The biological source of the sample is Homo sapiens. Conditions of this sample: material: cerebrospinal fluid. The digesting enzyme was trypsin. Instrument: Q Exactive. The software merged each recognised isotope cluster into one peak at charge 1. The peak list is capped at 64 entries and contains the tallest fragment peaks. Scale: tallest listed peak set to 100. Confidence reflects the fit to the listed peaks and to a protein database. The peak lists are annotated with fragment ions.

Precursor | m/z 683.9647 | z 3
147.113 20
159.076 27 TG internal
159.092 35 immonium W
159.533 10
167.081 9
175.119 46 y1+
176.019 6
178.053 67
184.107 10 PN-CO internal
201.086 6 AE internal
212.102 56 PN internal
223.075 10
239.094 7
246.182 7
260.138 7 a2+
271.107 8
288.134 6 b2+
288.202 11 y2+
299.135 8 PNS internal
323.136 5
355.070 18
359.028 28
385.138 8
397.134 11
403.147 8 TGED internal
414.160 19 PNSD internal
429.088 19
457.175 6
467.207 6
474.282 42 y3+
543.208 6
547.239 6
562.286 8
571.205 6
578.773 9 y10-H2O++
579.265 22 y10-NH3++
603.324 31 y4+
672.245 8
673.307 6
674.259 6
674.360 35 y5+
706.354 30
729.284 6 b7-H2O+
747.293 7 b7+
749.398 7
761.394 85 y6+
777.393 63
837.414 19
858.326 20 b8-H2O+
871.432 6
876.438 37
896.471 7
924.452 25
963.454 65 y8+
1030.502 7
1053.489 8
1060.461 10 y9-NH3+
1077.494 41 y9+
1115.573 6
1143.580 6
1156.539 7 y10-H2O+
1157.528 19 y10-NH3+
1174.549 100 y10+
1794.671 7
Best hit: WTGEDSAEPNSDSAEWIR [very strong]
PTMs: none | Elemental formula: C87H124N24O34 | Calculated mass: 2048.8712 Da | Precursor mass error: +0.5 ppm | Share of listed intensity explained: 59% | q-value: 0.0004 | From protein: Extracellular superoxide dismutase [Cu-Zn] (SOD3, P08294) | Position in protein: 19-36 | Taxon: Homo sapiens | Observed mass: 2048.872 Da | Peptide ends: one end was not made by the enzyme